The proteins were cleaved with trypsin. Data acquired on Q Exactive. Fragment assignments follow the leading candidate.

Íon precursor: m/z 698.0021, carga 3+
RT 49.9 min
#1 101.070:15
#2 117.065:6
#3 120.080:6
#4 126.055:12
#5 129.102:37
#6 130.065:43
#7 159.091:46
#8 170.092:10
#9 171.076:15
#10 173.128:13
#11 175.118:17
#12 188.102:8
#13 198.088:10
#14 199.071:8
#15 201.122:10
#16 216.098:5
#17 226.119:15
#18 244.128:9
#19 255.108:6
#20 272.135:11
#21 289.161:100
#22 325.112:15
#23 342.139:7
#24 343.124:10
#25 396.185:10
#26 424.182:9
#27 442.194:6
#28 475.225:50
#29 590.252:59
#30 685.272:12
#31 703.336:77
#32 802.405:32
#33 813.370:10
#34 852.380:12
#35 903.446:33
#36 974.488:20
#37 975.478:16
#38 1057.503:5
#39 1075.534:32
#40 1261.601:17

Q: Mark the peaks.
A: 175.12 [y1 +R]; 289.16 [y2 +N]; 475.23 [y4 +AD]; 590.25 [y5 +D]; 703.34 [y6 +I]; 802.41 [y7 +V]; 903.45 [y8 +T]; 974.49 [y9 +A]; 1075.53 [y10 +T]; 216.10 [b2 +QS]; 272.14 [y2-NH3]; 198.09 [b2-H2O]; 199.07 [b2-NH3]; 255.11 [b3-H2O]; 342.14 [b4-H2O]; 343.12 [b4-NH3]; 442.19 [b5-NH3]; 685.27 [b7-H2O]; 813.37 [b8-H2O]; 101.07 [a1]; 188.10 [a2]; 173.13 [TV-CO internal]; 201.12 [TV internal]; 244.13 [DK internal]; 159.09 [imm. W]

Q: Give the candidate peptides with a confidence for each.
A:
- QSGSVEDKWTATVIDADNR, 99%

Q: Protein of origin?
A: OmpA-like domain-containing protein (HMPREF9195_00885, A0AA87NSX2, Treponema medium), residues 503 to 521.

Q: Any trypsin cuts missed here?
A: Missed cleavage count: 1; located after K8.

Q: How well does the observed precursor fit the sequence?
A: The calculated m/z is 698.0029, so the error is -1.1 ppm.

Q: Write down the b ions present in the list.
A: b2.